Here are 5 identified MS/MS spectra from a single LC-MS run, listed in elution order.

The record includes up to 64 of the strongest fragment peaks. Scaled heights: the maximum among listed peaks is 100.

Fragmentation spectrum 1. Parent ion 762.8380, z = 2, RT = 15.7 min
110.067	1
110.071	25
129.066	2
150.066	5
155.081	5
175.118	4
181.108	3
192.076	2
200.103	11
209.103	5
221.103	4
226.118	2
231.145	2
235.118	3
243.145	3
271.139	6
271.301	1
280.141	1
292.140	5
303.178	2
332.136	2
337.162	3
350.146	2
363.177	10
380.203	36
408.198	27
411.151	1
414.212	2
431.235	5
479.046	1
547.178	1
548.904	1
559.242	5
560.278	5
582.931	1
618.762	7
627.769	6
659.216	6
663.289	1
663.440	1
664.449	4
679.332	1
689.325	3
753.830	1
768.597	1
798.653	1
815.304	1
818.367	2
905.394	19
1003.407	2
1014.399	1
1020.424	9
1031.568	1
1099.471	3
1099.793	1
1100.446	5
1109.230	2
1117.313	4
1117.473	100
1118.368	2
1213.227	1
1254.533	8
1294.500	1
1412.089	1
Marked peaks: {"175.118": "y1", "303.178": "y2", "431.235": "y3", "560.278": "y4", "689.325": "y5", "818.367": "y6", "905.394": "y7", "1020.424": "y8", "1117.473": "y9", "559.242": "y9 2+", "1254.533": "y10", "627.769": "y10 2+", "663.289": "y11 2+", "129.066": "b2", "200.103": "b3", "271.139": "b4", "408.198": "b5", "414.212": "y3-NH3", "1099.471": "y9-H2O", "1100.446": "y9-NH3", "618.762": "y10-H2O 2+", "243.145": "a4", "380.203": "a5", "753.830": "precursor-H2O 2+", "181.108": "int AH-CO", "209.103": "int AH", "235.118": "int HP", "280.141": "int AAH", "350.146": "int HPD", "110.071": "imm H"}
Likeliest peptide: GAAAHPDSEEQ(deam)QQR
ID confidence: almost certain

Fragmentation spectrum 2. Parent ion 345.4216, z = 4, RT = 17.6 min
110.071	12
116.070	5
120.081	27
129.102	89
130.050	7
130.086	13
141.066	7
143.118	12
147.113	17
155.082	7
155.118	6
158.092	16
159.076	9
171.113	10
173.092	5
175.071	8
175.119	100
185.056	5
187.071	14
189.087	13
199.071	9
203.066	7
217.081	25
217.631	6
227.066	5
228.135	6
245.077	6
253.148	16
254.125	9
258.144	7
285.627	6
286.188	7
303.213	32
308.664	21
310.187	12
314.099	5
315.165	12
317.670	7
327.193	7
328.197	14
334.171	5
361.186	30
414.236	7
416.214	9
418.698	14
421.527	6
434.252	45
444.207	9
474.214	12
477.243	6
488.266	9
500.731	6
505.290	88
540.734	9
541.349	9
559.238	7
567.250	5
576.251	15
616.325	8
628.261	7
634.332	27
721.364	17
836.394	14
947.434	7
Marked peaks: {"175.119": "y1", "303.213": "y2", "434.252": "y3", "217.631": "y3 2+", "505.290": "y4", "253.148": "y4 2+", "634.332": "y5", "317.670": "y5 2+", "721.364": "y6", "361.186": "y6 2+", "836.394": "y7", "418.698": "y7 2+", "540.734": "y9 2+", "576.251": "y10 2+", "414.236": "b4", "158.092": "y1-NH3", "286.188": "y2-NH3", "488.266": "y4-NH3", "616.325": "y5-H2O", "308.664": "y5-H2O 2+", "474.214": "y8-H2O 2+", "567.250": "y10-H2O 2+", "159.076": "int AD-CO", "175.071": "int DS-CO", "185.056": "int DS-H2O", "187.071": "int AD", "189.087": "int SE-CO", "199.071": "int SE-H2O", "203.066": "int DS", "217.081": "int SE", "245.077": "int DQ(deam)", "315.165": "int KAD", "444.207": "int KADQ(deam)"}
Likeliest peptide: VKADQ(deam)DSEAMKR
ID confidence: almost certain

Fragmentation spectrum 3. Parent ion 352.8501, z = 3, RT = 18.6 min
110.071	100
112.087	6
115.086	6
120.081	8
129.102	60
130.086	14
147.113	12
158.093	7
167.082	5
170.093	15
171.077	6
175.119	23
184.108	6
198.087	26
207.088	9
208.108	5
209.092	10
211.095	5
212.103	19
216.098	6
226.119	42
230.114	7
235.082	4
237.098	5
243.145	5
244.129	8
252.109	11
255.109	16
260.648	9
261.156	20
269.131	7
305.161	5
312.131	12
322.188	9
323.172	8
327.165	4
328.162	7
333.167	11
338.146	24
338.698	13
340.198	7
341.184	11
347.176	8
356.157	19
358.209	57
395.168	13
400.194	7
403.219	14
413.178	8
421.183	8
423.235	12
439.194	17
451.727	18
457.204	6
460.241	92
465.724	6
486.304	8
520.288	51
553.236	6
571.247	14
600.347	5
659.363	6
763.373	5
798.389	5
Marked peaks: {"175.119": "y1", "322.188": "y2", "423.235": "y3", "520.288": "y4", "260.648": "y4 2+", "338.698": "y5 2+", "403.219": "y6 2+", "460.241": "y7 2+", "252.109": "b2", "269.131": "b4 2+", "158.093": "y1-NH3", "305.161": "y2-NH3", "659.363": "y5-NH3", "451.727": "y7-NH3 2+", "235.082": "b2-NH3", "347.176": "precursor-NH3 3+", "400.194": "int NQ(deam)R", "110.071": "imm H", "112.087": "imm R-NH3", "120.081": "imm F"}
Likeliest peptide: HNQ(deam)RPTFR
ID confidence: almost certain

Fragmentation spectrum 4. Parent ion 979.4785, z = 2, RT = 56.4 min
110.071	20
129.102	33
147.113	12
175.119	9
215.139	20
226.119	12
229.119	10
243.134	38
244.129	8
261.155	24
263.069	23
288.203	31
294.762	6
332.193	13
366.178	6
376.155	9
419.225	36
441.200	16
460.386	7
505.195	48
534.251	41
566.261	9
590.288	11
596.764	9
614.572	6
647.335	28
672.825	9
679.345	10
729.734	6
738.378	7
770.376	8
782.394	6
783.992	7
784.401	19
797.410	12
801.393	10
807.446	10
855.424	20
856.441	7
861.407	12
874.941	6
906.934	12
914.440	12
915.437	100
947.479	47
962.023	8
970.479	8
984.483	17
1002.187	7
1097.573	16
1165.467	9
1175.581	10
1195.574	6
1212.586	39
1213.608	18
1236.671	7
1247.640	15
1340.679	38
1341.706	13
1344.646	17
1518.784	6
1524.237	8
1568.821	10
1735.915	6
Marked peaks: {"147.113": "y1", "261.155": "y2", "332.193": "y3", "419.225": "y4", "534.251": "y5", "647.335": "y6", "784.401": "y7", "855.424": "y8", "984.483": "y9", "1212.586": "y11", "1340.679": "y12", "243.134": "b2", "505.195": "b4", "861.407": "b7", "770.376": "b13 2+", "129.102": "y1-H2O", "244.129": "y2-NH3", "1195.574": "y11-NH3", "441.200": "b4-CH4SO", "797.410": "b7-CH4SO", "215.139": "a2", "947.479": "precursor-CH4SO 2+", "970.479": "precursor-H2O 2+", "229.119": "int DL", "263.069": "int M(ox)D", "366.178": "int HID", "376.155": "int M(ox)DL", "110.071": "imm H"}
Likeliest peptide: LEM(ox)DLKDLEAHIDSANK
ID confidence: almost certain

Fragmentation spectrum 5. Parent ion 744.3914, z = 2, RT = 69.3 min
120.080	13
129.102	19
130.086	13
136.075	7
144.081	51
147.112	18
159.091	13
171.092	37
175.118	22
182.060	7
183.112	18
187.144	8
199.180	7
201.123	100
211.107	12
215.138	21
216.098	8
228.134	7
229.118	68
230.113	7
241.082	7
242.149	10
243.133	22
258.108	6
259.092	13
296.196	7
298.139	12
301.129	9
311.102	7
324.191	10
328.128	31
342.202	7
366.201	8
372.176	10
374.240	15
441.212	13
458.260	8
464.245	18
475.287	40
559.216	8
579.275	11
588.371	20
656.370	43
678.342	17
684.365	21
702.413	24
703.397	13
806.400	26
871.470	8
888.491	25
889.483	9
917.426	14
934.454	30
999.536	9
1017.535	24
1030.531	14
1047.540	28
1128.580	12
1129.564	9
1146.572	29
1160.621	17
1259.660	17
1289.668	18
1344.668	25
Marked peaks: {"147.112": "y1", "374.240": "y3", "475.287": "y4", "588.371": "y5", "702.413": "y6", "888.491": "y7", "1017.535": "y8", "1146.572": "y9", "1259.660": "y10", "229.118": "b2", "342.202": "b3", "129.102": "y1-H2O", "130.086": "y1-NH3", "458.260": "y4-NH3", "871.470": "y7-NH3", "211.107": "b2-H2O", "324.191": "b3-H2O", "201.123": "a2", "187.144": "int LT-CO", "215.138": "int LT", "216.098": "int TN", "228.134": "int NL", "241.082": "int Q(deam)E-H2O", "243.133": "int IQ(deam)", "259.092": "int Q(deam)E", "301.129": "int WN", "372.176": "int IQ(deam)E", "559.216": "int Q(deam)EWN", "159.091": "imm W"}
Likeliest peptide: EVIQ(deam)EWNLTNIK
ID confidence: almost certain

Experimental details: Sample organism: Homo sapiens. Experimental condition: clinical group: histologically normal; time: adult; material: platelets; extract: SDS-PAGE gel protein fractionation; method: gel fractionation, LTQ Orbitrap Elite; fraction: 02. Digestion: trypsin. Acquired with HCD fragmentation.